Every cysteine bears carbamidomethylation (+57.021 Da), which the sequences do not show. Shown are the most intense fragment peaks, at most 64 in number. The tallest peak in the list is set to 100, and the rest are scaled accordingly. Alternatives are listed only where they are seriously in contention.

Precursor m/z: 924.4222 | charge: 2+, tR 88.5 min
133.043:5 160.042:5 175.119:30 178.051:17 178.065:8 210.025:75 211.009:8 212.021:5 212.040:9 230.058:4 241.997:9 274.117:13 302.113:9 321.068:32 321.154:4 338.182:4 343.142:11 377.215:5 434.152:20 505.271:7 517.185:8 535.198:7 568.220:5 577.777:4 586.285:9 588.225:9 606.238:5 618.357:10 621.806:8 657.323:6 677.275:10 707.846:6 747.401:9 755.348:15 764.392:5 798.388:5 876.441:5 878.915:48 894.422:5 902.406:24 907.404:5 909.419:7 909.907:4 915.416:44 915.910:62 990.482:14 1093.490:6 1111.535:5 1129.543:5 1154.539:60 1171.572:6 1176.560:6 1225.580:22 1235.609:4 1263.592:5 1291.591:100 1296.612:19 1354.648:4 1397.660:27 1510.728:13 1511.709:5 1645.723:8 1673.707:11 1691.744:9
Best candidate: CCITAAPYRGISCYR - almost certain, 99%
PTMs: only the fixed ones
Calculated mass: 1846.8277 Da
Explained intensity: 51%
Cleavages seen: 9 of 14
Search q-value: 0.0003
Order not fixed by the main ion series: P7-R9, G10-I11, S12-C13
Peak annotations:
  915.91 precursor-NH3²⁺
  1154.54 y9-NH3
  915.42 precursor-H2O²⁺
  321.07 b2
  175.12 y1
  1397.66 y12-NH3
  1225.58 y10-NH3
  434.15 b3
  1296.61 y11-NH3
  755.35 y6
  1510.73 y13-NH3
  1673.71 b14
  677.28 b6
  588.23 b5-H2O
  586.29 y9²⁺
  621.81 y10²⁺
  1645.72 a14
  517.19 b4-H2O
  535.20 b4
  657.32 y11²⁺
  707.85 y12²⁺
  1171.57 y9
  1093.49 b9
  133.04 a1
  606.24 b5
  894.42 y7-NH3
  568.22 y4-NH3
  1263.59 b11
  764.39 y13²⁺
  338.18 y2
  577.78 y9-NH3²⁺
  321.15 y2-NH3

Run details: The study covers Homo sapiens and Mus musculus. Enzyme used for proteolysis: trypsin. Spectrometer: Q Exactive.